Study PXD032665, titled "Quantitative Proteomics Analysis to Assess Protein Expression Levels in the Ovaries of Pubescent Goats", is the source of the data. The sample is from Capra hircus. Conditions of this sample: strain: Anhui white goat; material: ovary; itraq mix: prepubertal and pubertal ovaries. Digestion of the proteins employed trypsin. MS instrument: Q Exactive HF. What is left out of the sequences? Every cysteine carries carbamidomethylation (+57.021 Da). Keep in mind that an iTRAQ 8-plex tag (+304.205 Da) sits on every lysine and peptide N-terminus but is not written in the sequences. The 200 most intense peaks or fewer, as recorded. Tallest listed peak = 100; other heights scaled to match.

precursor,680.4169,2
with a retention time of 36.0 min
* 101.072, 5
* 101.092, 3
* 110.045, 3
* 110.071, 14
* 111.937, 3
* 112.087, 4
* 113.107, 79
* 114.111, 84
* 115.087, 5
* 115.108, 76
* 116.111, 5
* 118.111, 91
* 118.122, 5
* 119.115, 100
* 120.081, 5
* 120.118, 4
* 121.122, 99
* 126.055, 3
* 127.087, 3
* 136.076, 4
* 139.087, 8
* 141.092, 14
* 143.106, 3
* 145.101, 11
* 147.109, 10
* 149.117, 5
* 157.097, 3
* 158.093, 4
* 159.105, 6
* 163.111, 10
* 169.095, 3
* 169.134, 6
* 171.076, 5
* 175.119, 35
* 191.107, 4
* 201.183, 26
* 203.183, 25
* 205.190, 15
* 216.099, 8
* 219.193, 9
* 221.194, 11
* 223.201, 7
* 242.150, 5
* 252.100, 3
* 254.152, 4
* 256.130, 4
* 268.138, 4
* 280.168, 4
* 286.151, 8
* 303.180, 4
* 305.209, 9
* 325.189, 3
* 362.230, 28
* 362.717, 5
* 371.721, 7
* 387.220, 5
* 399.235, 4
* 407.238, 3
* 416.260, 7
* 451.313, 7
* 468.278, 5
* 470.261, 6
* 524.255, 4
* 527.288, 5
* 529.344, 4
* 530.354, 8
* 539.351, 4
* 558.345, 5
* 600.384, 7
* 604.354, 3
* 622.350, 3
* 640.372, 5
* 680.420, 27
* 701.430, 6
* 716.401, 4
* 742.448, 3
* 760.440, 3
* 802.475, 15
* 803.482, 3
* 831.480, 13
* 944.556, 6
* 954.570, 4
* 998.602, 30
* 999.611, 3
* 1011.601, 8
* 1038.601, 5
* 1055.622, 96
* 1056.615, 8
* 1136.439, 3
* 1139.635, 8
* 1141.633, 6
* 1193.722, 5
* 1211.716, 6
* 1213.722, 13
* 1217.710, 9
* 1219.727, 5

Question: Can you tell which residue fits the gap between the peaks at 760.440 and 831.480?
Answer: The step is 71.040; alanine (A) has residue mass 71.037 and matches it.

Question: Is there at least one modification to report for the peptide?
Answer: No reportable modification.

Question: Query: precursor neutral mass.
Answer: The m/z less the proton mass (1.00728), all multiplied by 2, is 1358.819 Da.

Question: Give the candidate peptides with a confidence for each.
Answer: GPVTTAIIQR
Confidence in the match: 0.99

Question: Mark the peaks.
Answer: 101.072 (imm(Q)), 112.087 (imm(R-NH3)), 113.107 (reporter), 114.111 (reporter), 115.108 (reporter), 116.111 (reporter), 118.111 (reporter), 118.122 (reporter), 119.115 (reporter), 120.118 (reporter), 121.122 (reporter), 158.093 (y1-NH3), 175.119 (y1), 286.151 (y2-NH3), 303.180 (y2), 362.230 (b1), 387.220 (TTAI internal), 399.235 (y3-NH3), 416.260 (y3), 470.261 (PVTTA internal), 529.344 (y4), 530.354 (a3), 558.345 (b3), 600.384 (y5), 701.430 (y6), 742.448 (b5-H2O), 760.440 (b5), 802.475 (y7), 803.482 (y7 isotope), 831.480 (b6), 944.556 (b7), 998.602 (y9), 999.611 (y9 isotope)

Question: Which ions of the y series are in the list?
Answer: y1, y2, y3, y4, y5, y6, y7 and y9.